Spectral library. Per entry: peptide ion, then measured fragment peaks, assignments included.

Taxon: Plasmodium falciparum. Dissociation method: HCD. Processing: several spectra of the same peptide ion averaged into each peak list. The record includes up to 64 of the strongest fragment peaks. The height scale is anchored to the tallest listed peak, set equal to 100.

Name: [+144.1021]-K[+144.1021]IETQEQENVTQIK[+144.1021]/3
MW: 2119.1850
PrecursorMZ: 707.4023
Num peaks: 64
126.091 4
145.109 7 whole tag
159.113 7
163.119 2
240.097 2
246.193 3
256.129 5
291.215 36 y(1)
313.150 2
330.219 3 b(3)++
402.247 2
404.299 42 y(2)
419.275 3
430.776 3
435.767 2 b(5)-H2O++
444.773 4 b(5)++
476.295 11
487.262 7
509.295 10 b(6)++
514.346 2 y(3)-H2O
515.331 12 y(3)-NH3
517.252 14
517.808 3
530.390 2 b(2)
532.360 4 y(3)
533.340 8
535.262 5
564.813 2 b(7)-NH3++
573.323 14 b(7)++
586.331 7
598.295 2
623.850 2
629.336 3 b(8)-NH3++
633.405 24 y(4)
637.845 10 b(8)++
645.348 3
659.433 5 b(3)
663.358 38
664.380 100
672.355 3 y(10)-NH3++
676.893 2
684.891 3
685.895 4
686.353 2 b(9)-NH3++
686.859 2 b(9)-NH3++ 13C
689.336 3
689.388 2
690.360 27
694.866 7 b(9)++
696.384 2
697.874 2
698.381 2
701.729 2 precursor-NH3+++
703.421 9
714.391 3
732.475 3 y(5)
742.472 3 b(4)-H2O
744.403 2 b(10)++
807.415 4
815.439 3
846.518 4 y(6)
873.527 6
888.543 2 b(5)
1017.588 3 b(6)
Confidence: confident

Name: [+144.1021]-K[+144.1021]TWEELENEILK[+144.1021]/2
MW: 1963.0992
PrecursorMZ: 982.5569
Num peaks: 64
145.109 15 whole tag
228.182 6
246.191 5
291.213 100 y(1)
308.232 4
394.235 4
404.297 94 y(2)
417.303 16 b(1)
481.763 8
490.355 7 a(2)
500.342 9 b(2)-H2O
517.380 29 y(3)
518.357 15 b(2)
538.302 6 b(6)++
602.825 23 b(7)++
628.422 5
646.427 10 y(4)
650.836 5 b(8)-H2O++
659.845 39 b(8)++
676.434 5 a(3)
686.418 5 b(3)-H2O
691.430 4
704.426 12 b(3)
710.367 13
715.863 4
724.366 57 b(9)++
736.797 4
760.465 38 y(5)
767.416 5
780.907 9 b(10)++
805.478 5 a(4)
806.479 5 a(4) 13C
833.472 49 b(4)
889.507 21 y(6)
903.348 5
910.504 8
922.493 8
951.947 5
960.536 5
962.517 45 b(5)
973.547 47 precursor-H2O++
1002.592 17 y(7)
1031.418 5
1075.598 22 b(6)
1131.631 26 y(8)
1204.642 27 b(7)
1260.675 14 y(9)
1268.459 7
1303.632 7
1318.686 14 b(8)
1379.809 4
1417.705 7
1429.716 5 b(9)-H2O
1446.755 16 y(10)
1447.731 41 b(9)
1469.659 4
1530.783 8 y(11)-NH3
1547.805 19 y(11)
1560.807 17 b(10)
1599.901 5
1673.893 12 b(11)
1785.935 4
1819.985 24
1821.001 31
Confidence: confident

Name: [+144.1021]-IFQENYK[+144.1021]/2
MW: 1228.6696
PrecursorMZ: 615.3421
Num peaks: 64
136.075 6 imm. Y
145.109 54 whole tag
147.076 5
175.118 5
183.149 6
228.183 5
230.198 8 a(1)
246.193 7
258.193 13 b(1)
259.152 5
274.188 5 y(1)-NH3
291.214 98 y(1)
301.199 6
325.698 6
329.230 10
378.247 7
388.267 17
397.735 6
402.246 5
405.259 7 b(2)
414.320 12
422.288 6
430.766 7
431.268 13
435.268 26
442.315 14
451.245 15
454.277 65 y(2)
480.808 14
505.324 13 a(3)
506.305 8
520.263 30
522.282 14
533.321 35 b(3)
536.307 6
551.293 16 y(3)-NH3
568.321 84 y(3)
582.310 24
592.835 6
598.331 54
605.357 8
606.332 18 precursor-H2O++
606.831 62 precursor-NH3++
609.991 7
619.334 21
633.346 18
634.364 7 a(4)
662.365 28 b(4)
676.356 32
679.353 24 y(4)-H2O
680.344 10
695.397 8
697.363 66 y(4)
711.416 13
776.406 13 b(5)
789.439 6
807.414 8 y(5)-H2O
808.394 32 y(5)-NH3
825.418 34 y(5)
937.457 5
939.467 9 b(6)
955.459 9 y(6)-NH3
972.489 100 y(6)
1085.573 35
Confidence: confident

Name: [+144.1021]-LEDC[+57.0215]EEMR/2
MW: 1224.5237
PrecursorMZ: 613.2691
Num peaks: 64
110.071 8
130.049 7
136.076 55
145.109 21 whole tag
158.092 9 y(1)-NH3
163.119 5
174.069 9
175.119 14 y(1)
199.071 5
246.192 6
249.159 11
289.133 12 y(2)-NH3
291.215 82
306.159 40 y(2)
312.154 6
378.246 10
387.238 6 b(2)
388.266 7
401.263 18
402.246 48
404.299 12
419.274 6
420.257 5
428.251 6
435.201 9 y(3)
445.289 7
454.748 6
473.284 13
492.289 10
502.264 57 b(3)
533.317 18
543.330 15
546.267 21
564.243 7 y(4)
565.803 13
566.310 14
567.324 11
571.289 8
572.353 13
582.338 24
592.377 13
603.325 13
604.263 11 precursor-H2O++
615.285 18
620.349 100
630.830 6
631.846 9
632.346 10
653.373 19
655.354 23
662.294 8 b(4)
686.430 8
724.276 49 y(5)
733.433 16
752.410 6
754.421 14
791.339 20 b(5)
834.483 15
839.300 24 y(6)
920.378 22 b(6)
932.491 6
949.510 23
968.347 27 y(7)
1081.428 32
Confidence: confident

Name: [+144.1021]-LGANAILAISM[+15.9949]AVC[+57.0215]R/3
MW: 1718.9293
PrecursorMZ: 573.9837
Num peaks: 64
102.055 5
104.053 2 imm. M
110.072 5
129.103 6
133.087 3
136.076 16
143.082 5
143.118 3
145.109 7 whole tag
147.113 3
157.098 3
157.134 9 int(AI-CO)
159.092 5
173.129 2 int(IS-CO)
175.119 14 y(1)
183.150 5
185.129 5 int(AI)
197.129 3
201.124 4 int(IS)
215.140 4
233.166 3
235.075 3 int(SM[+15.9949])
242.114 2
242.150 5
243.135 3
254.151 3
258.194 4 b(1)
286.171 6
290.151 6
291.216 25
306.113 3 int(SM[+15.9949]A)
318.124 9 y(2)-NH3
319.249 3
328.715 2
335.151 9 y(2)
338.167 3
342.713 8
386.253 8 b(3)
399.256 6
402.247 3
404.301 9
405.260 4
420.258 6
434.219 9 y(3)
500.297 41 b(4)
505.257 19 y(4)
543.339 13 a(5)
569.331 4
571.334 100 b(5)
588.294 10 y(5)-CH4SO
646.372 4
652.292 7 y(5)
656.424 6 a(6)
675.327 41 y(6)-CH4SO
684.419 55 b(6)
739.325 23 y(6)
788.411 17 y(7)-CH4SO
797.503 17 b(7)
852.409 8 y(7)
859.449 19 y(8)-CH4SO
868.541 11 b(8)
923.446 8 y(8)
972.532 12 y(9)-CH4SO
1036.530 4 y(9)
Confidence: confident

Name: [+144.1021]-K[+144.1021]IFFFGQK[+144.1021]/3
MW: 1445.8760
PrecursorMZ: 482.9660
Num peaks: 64
130.064 15
135.758 8
136.075 20
145.109 39 whole tag
166.061 8
167.022 7
174.134 7
174.319 7
175.119 8
195.158 26
209.156 22 b(1)++
228.181 14
251.701 22
260.762 7
265.207 8
265.699 13 b(2)++
291.214 83 y(1)
304.360 7
325.235 51
339.232 22 b(3)++
347.126 8
375.234 9
378.245 22
391.189 11
398.769 21
400.303 8
401.260 8 y(2)-H2O
402.246 20 y(2)-NH3
404.297 25
417.307 8 b(1)
424.699 8
424.729 7
430.277 9
441.259 9
454.281 12
469.934 9
472.305 11
475.299 51
475.939 11
476.296 100 y(3)
479.274 9
487.267 8
497.319 14
502.396 9 a(2)
522.234 20
530.391 14 b(2)
530.877 7
533.836 12
545.310 7
562.308 8
613.342 11
614.341 11
623.362 66 y(4)
635.319 10
642.371 14
649.474 8
651.892 11
677.459 20 b(3)
726.369 9
729.364 9
770.430 20 y(5)
823.578 8
848.006 10
1812.329 8
Confidence: confident